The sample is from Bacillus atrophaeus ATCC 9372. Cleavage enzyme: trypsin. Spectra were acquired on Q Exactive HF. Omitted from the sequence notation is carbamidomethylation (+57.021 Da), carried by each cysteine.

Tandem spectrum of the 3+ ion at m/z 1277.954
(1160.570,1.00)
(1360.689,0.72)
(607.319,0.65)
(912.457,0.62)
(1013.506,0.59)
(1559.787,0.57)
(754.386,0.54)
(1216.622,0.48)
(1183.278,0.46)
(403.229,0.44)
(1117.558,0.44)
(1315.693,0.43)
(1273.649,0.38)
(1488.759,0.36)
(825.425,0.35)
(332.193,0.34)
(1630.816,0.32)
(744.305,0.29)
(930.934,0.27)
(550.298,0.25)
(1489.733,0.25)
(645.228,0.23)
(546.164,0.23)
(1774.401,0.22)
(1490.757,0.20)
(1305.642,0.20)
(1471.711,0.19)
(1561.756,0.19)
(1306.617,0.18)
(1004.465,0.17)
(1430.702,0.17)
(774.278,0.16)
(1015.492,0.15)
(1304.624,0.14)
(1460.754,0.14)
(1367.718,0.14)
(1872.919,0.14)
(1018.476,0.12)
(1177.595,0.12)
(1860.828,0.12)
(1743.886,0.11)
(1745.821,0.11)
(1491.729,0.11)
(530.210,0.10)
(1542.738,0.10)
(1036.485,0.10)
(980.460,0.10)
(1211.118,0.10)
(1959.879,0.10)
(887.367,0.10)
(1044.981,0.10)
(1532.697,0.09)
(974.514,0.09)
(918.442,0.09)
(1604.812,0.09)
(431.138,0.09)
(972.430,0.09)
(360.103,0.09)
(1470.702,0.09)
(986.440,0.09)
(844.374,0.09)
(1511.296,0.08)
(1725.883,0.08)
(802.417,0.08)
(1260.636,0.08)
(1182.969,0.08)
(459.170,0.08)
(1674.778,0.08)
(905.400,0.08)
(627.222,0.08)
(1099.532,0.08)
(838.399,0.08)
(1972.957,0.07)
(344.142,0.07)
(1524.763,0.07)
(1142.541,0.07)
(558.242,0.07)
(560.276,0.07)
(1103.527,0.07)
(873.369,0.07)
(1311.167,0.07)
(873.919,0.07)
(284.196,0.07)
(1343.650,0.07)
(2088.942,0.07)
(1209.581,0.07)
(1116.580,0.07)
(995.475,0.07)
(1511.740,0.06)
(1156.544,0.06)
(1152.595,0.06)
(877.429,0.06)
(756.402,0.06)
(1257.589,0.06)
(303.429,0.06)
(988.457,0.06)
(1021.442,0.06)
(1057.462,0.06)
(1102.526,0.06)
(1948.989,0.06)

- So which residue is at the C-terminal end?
  Lysine, K.

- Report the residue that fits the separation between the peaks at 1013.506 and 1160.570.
  The step is 147.064; phenylalanine (F) has residue mass 147.068 and matches it.

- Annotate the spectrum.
  284.196 b3, 332.193 y3, 344.142 internal VDE, 360.103 internal DED, 403.229 y4, 431.138 internal DEDA, 459.170 internal VDED, 550.298 y5, 560.276 b5, 607.319 y6, 754.386 y7, 802.417 b8, 825.425 y8, 912.457 y9, 930.934 b18 2+, 980.460 b19 2+, 1013.506 y10, 1018.476 b10, 1036.485 b20-NH3 2+, 1044.981 b20 2+, 1099.532 b11-H2O, 1117.558 b11, 1160.570 y11, 1216.622 b12, 1273.649 y12, 1315.693 b13, 1343.650 y13-NH3, 1360.689 y13, 1430.702 b14, 1471.711 y14-NH3, 1488.759 y14, 1542.738 b15-NH3, 1630.816 y16, 1674.778 b16, 1725.883 y17-H2O, 1743.886 y17, 1745.821 b17, 1860.828 b18, 1872.919 y18, 2088.942 b20

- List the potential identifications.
  VIAEM[+15.9949]GGKDTVVVDEDADVELAAQSIFTSAFGFAGQK (prob. 99%)

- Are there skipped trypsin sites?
  Missed cleavage count: 1; located after K8.

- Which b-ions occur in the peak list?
  b3, b5, b8, b10, b11, b12, b13, b14, b16, b17, b18, b19 and b20.

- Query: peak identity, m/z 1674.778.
  m/z 1674.778 represents b16, namely the first 16 residues (VIAEMGGKDTVVVDED), charge 1+.